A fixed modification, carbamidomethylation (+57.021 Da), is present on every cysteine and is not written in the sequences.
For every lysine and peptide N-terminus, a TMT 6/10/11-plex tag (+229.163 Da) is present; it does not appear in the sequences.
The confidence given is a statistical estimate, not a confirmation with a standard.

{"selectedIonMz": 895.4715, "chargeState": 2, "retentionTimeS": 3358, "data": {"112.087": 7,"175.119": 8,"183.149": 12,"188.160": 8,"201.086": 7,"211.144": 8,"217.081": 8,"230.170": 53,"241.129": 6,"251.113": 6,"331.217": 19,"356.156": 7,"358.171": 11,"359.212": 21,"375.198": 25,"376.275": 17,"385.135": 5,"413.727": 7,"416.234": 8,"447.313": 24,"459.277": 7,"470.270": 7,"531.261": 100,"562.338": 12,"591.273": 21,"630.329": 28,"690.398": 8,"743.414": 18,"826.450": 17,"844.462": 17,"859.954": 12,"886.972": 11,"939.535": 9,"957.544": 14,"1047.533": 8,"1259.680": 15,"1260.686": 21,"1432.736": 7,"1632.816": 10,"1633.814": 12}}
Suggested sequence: EGDVLTLLESEREA 99%
Mods: only the fixed ones; Monoisotopic mass: 1788.9308 Da; Share of listed intensity explained: 69%; Source protein: Small ribosomal subunit protein eS28 (Rps28, P62858); Organism: Mus musculus; Precursor neutral mass: 1788.928 Da; Peptide ends: one end was not made by the enzyme; Residues the ladder does not order: L8-E9, S10-E11, R12-A14
Peak identities: 375.198 = y3, 591.273 = y5, 1047.533 = y9, 1259.680 = y11, 359.212 = b1, 416.234 = b2, 531.261 = b3, 630.329 = b4, 743.414 = b5, 844.462 = b6, 957.544 = b7, 201.086 = y2-H2O, 358.171 = y3-NH3, 826.450 = b6-H2O, 939.535 = b7-H2O, 331.217 = a1, 217.081 = ES internal, 112.087 = R-NH3 immonium, 230.170 = whole tag, 1260.686 = y11 isotope

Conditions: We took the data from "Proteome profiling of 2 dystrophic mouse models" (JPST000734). Material from Mus musculus was analysed. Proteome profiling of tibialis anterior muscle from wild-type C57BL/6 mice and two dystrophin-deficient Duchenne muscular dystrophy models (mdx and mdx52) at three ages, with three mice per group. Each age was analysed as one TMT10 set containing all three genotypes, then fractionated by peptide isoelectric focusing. Recorded for this sample: strain: C57BL/6 background; material: tibialis anterior muscle; health: mixed: healthy and Duchenne muscular dystrophy models; time: 16 weeks of age; multiplexed genotypes: wild type, mdx, mdx52 (3 mice each); fraction: IEF fraction 09. enzyme=trypsin. Instrument: Q Exactive, HCD.